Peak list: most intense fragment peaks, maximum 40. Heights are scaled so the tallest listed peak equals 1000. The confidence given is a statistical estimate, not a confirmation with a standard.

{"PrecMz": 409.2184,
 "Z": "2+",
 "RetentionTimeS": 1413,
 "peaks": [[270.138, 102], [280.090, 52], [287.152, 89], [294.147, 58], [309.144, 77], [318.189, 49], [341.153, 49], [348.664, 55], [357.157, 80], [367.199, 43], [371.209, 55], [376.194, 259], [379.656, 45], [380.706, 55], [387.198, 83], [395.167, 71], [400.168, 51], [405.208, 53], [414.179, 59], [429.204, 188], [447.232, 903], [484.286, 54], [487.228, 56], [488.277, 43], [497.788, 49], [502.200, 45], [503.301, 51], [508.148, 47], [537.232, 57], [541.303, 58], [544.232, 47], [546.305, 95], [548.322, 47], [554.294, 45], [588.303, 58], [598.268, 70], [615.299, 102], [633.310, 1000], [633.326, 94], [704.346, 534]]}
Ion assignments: y6+ (633.310), y5+ (447.232), y7+ (704.346), y4+ (376.194), y6-H2O+ (615.299), b3+ (371.209)
Assignment: LAWAGSGR (confident, 99%)
PTMs: none
Elemental formula: C36H56N12O10
Theoretical neutral mass: 816.4242 Da
Precursor mass error: -2.4 ppm
Share of listed intensity explained: 57%
Cleavages seen: 4 of 7
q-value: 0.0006
Protein: Poly(A) polymerase/tRNA-nucleotidyltransferase (CCNA_00413, A0A0H3C6S6)
Residues: 334-341
Taxon: Caulobacter vibrioides
Observed mass: 816.422 Da
Order not fixed by the main ion series: G5-R8

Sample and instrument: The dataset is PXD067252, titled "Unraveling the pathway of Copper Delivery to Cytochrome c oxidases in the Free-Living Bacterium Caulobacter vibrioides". Sampled organism(s): Caulobacter vibrioides NA1000. Proteins were cut into peptides with trypsin. MS/MS acquired on timsTOF Pro.